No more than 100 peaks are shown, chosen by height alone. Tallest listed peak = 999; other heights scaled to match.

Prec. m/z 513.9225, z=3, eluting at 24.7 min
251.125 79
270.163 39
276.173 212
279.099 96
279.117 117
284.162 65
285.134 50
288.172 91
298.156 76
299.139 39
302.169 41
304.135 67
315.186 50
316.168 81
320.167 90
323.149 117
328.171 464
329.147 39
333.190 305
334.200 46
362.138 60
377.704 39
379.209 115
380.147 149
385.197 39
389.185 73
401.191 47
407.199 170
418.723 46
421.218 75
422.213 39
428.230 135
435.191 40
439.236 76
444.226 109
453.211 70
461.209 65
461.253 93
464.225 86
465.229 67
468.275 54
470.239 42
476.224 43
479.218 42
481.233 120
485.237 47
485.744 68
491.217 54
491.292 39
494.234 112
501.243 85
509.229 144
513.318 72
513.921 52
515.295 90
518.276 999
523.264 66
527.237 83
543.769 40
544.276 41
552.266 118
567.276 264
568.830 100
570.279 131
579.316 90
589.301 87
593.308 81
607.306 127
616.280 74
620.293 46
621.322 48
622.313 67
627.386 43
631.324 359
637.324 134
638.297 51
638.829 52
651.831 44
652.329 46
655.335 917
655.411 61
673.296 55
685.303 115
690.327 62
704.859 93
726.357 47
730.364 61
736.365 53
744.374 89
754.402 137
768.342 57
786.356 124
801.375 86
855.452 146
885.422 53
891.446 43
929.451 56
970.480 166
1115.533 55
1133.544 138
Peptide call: MFKYDTVHGQWK
Confidence: secure
Modified residues: none
Error: +7.6 ppm
Matched intensity: 62%
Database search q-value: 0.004
Source protein: Glyceraldehyde-3-phosphate dehydrogenase 2, cytosolic (GAPC, P08477)
Species: Hordeum vulgare
Stretches of unproven order: W11-K12
Annotated peaks: y2 at 333.190, y3 at 461.253, y4 at 518.276, y5 at 655.335, y5++ at 328.171, y6 at 754.402, y6++ at 377.704, y7 at 855.452, y7++ at 428.230, y8 at 970.480, y8++ at 485.744, y9 at 1133.544, y9++ at 567.276, y10++ at 631.324, y10+++ at 421.218, y11++ at 704.859, y11+++ at 470.239, b2 at 279.117, b4 at 570.279, b5 at 685.303, b6 at 786.356, b7 at 885.422, y2-NH3 at 316.168, y3-NH3 at 444.226, y9-H2O at 1115.533, y10-H2O++ at 622.313, b4-H2O at 552.266, b6-H2O at 768.342, a2 at 251.125, prec+++ at 513.921, FK internal at 276.173, YD internal at 279.099, HGQ internal at 323.149, YDT-H2O internal at 362.138, YDT internal at 380.147, FKY internal at 439.236, DTVH internal at 453.211, YDTV internal at 479.218, HGQW internal at 509.229

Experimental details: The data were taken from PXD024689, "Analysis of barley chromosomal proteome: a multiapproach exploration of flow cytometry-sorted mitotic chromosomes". Derived from Hordeum vulgare. Protease: trypsin. The mass spectrometer used for acquisition was maXis.